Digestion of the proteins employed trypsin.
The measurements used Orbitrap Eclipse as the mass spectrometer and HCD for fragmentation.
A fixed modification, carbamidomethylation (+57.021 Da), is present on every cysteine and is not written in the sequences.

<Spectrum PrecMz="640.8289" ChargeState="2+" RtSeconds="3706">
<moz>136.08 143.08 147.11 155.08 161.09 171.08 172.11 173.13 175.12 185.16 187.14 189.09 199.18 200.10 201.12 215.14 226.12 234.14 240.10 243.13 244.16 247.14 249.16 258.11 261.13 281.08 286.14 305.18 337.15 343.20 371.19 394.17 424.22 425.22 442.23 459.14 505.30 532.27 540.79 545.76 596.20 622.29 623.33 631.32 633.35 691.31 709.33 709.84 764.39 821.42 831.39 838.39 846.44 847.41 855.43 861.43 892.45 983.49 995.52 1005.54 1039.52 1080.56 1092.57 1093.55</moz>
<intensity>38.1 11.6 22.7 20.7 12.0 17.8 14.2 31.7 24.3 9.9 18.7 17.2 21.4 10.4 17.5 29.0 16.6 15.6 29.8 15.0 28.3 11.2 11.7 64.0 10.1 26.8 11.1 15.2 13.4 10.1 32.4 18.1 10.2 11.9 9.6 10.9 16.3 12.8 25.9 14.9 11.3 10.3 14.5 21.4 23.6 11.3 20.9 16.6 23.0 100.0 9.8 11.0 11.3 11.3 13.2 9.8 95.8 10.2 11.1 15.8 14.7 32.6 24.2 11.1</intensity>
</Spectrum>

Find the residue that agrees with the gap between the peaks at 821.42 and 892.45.
Gap of 71.03 observed, consistent with residue mass 71.04 for alanine (A).

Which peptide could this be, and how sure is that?
STSLAGMSQLASK
Estimated confidence: 0.99

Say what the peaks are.
147.11 = y(1) +K, 234.14 = y(2) +S, 305.18 = y(3) +A, 633.35 = y(6) +SQL, 821.42 = y(8) +GM, 892.45 = y(9) +A, 1005.54 = y(10) +L, 1092.57 = y(11) +S, 189.09 = b(2) +ST, 171.08 = b(2)-H2O, 258.11 = b(3)-H2O, 371.19 = b(4)-H2O, 442.23 = b(5)-H2O, 161.09 = a(2)